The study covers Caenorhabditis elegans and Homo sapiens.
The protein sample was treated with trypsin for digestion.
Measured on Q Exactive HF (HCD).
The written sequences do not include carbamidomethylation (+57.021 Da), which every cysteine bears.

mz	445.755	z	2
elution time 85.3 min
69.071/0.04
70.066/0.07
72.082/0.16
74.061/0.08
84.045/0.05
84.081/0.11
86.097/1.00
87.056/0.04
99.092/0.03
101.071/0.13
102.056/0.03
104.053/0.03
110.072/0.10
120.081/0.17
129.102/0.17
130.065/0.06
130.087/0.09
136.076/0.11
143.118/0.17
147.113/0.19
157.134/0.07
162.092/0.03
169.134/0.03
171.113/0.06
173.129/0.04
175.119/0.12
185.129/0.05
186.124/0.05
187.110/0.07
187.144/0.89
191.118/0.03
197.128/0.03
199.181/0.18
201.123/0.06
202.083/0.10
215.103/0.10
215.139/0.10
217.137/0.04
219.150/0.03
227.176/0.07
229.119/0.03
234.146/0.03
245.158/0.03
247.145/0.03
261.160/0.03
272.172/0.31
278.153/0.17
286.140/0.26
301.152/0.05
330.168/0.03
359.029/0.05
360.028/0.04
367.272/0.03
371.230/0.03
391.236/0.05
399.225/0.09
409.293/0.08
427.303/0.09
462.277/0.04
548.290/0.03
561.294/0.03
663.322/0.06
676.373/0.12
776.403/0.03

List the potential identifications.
{"TLDVAIMK": 0.99}

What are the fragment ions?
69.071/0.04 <unknown>
70.066/0.07 <unknown>
72.082/0.16 <V immonium>
74.061/0.08 <a1>
84.045/0.05 <unknown>
84.081/0.11 <K-NH3 immonium>
86.097/1.00 <L/I immonium>
87.056/0.04 <unknown>
99.092/0.03 <unknown>
101.071/0.13 <unknown>
102.056/0.03 <unknown>
104.053/0.03 <M immonium>
110.072/0.10 <unknown>
120.081/0.17 <unknown>
129.102/0.17 <y1-H2O>
130.065/0.06 <unknown>
130.087/0.09 <y1-NH3>
136.076/0.11 <unknown>
143.118/0.17 <int. VA-CO>
147.113/0.19 <y1>
157.134/0.07 <int. AI-CO>
162.092/0.03 <unknown>
169.134/0.03 <unknown>
171.113/0.06 <int. VA>
173.129/0.04 <unknown>
175.119/0.12 <unknown>
185.129/0.05 <int. AI>
186.124/0.05 <unknown>
187.110/0.07 <int. DV-CO>
187.144/0.89 <a2>
191.118/0.03 <unknown>
197.128/0.03 <b2-H2O>
199.181/0.18 <unknown>
201.123/0.06 <int. LD-CO>
202.083/0.10 <unknown>
215.103/0.10 <int. DV>
215.139/0.10 <b2>
217.137/0.04 <unknown>
219.150/0.03 <unknown>
227.176/0.07 <unknown>
229.119/0.03 <int. LD>
234.146/0.03 <unknown>
245.158/0.03 <unknown>
247.145/0.03 <unknown>
261.160/0.03 <unknown>
272.172/0.31 <unknown>
278.153/0.17 <y2>
286.140/0.26 <int. DVA>
301.152/0.05 <unknown>
330.168/0.03 <b3>
359.029/0.05 <unknown>
360.028/0.04 <unknown>
367.272/0.03 <unknown>
371.230/0.03 <unknown>
391.236/0.05 <y3>
399.225/0.09 <int. LDVA>
409.293/0.08 <unknown>
427.303/0.09 <unknown>
462.277/0.04 <y4>
548.290/0.03 <unknown>
561.294/0.03 <unknown>
663.322/0.06 <unknown>
676.373/0.12 <y6>
776.403/0.03 <unknown>

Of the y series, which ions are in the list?
y1, y2, y3, y4 and y6.

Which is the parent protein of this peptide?
LRRCT domain-containing protein (lron-7, A0A4V0IJI7, Caenorhabditis elegans), residues 215 to 222.

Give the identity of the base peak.
The peak at m/z 86.097 is assigned to L/I immonium, which represents the immonium ion of leucine or isoleucine.